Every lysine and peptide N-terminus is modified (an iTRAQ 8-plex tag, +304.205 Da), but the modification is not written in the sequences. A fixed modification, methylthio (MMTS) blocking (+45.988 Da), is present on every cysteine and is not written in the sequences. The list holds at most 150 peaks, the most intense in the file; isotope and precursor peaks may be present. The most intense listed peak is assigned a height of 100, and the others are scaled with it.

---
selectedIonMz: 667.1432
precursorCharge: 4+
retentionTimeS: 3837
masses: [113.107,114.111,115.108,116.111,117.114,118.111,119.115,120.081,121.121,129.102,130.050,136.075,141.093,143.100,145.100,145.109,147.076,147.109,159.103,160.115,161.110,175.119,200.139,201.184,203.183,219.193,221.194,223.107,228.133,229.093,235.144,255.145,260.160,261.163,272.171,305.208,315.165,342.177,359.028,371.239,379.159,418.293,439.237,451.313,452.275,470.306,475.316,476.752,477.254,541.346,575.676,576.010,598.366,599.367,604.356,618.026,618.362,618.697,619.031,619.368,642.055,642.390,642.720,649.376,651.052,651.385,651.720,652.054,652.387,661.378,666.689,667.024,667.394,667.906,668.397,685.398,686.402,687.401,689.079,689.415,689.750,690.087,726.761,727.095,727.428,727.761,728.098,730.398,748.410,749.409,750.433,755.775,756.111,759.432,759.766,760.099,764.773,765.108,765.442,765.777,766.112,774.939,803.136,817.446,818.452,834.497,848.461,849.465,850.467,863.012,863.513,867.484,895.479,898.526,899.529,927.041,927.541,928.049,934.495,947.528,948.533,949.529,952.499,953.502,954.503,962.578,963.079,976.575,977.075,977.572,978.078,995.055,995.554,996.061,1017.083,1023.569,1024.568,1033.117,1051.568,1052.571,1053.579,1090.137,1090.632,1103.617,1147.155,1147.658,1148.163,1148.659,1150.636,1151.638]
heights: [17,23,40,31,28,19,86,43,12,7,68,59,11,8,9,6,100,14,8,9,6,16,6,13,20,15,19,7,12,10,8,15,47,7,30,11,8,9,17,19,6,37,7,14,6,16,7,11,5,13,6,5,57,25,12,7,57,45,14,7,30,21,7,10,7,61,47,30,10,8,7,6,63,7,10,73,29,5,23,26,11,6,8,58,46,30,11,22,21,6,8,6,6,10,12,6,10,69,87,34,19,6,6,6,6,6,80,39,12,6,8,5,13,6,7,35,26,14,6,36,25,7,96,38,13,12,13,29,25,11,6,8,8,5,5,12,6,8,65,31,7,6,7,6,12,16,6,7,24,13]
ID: FAIREGGKTVGAGVINNIIQ, 0.99
Calculated mass: 2664.5536 Da; Explained intensity: 47%
What each peak is: y1+ 147.08 | b17+++ isotope 765.44 | tag reporter 119.12 | b17+++ 765.11 | y1-NH3+ 130.05 | b14+++ 651.39 | b16+++ 727.10 | b13+++ 618.36 | b14+++ isotope 651.72 | y2+ 260.16 | b16+++ isotope 727.43 | b13+++ isotope 618.70 | tag reporter 115.11 | b13++ 927.04 | b17+++ 2nd isotope 765.78 | tag reporter 116.11 | b16+++ 2nd isotope 727.76 | b14+++ 2nd isotope 652.05 | b14++ 976.58 | tag reporter 117.11 | b13++ isotope 927.54 | b15+++ isotope 689.42 | b14++ isotope 977.08 | tag reporter 114.11 | b15+++ 689.08 | b17+++ 3rd isotope 766.11 | tag reporter 118.11 | tag reporter 113.11 | b17++ isotope 1147.66 | b13+++ 2nd isotope 619.03 | b13++ 2nd isotope 928.05 | b17++ 1147.16 | tag reporter 121.12 | internal VGA 228.13 | b15+++ 2nd isotope 689.75 | b16+++ 3rd isotope 728.10 | intact tag 305.21 | b14++ 2nd isotope 977.57 | b14+++ 3rd isotope 652.39 | internal INN 342.18 | b11++ isotope 863.51 | b15++ 1033.12 | y2+ isotope 261.16 | b17++ 3rd isotope 1148.66 | b16++ isotope 1090.63 | b13+++ 3rd isotope 619.37 | b10++ 834.50 | b11+++ 575.68 | b16++ 1090.14 | b12++ 898.53 | b11++ 863.01 | b1+ 452.28 | b17++ 2nd isotope 1148.16 | b15+++ 3rd isotope 690.09 | b14++ 3rd isotope 978.08 | b11+++ isotope 576.01

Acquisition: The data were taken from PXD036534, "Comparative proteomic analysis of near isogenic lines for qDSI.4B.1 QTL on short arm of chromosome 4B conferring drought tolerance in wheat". The material is from Triticum aestivum. Recorded for this sample: strain: near-isogenic line pair qDSI.4B.1-8; material: flag leaf; time: 7 days after anthesis; fraction: 8. Protease for the digest: trypsin. The mass spectrometer used for acquisition was Q Exactive HF.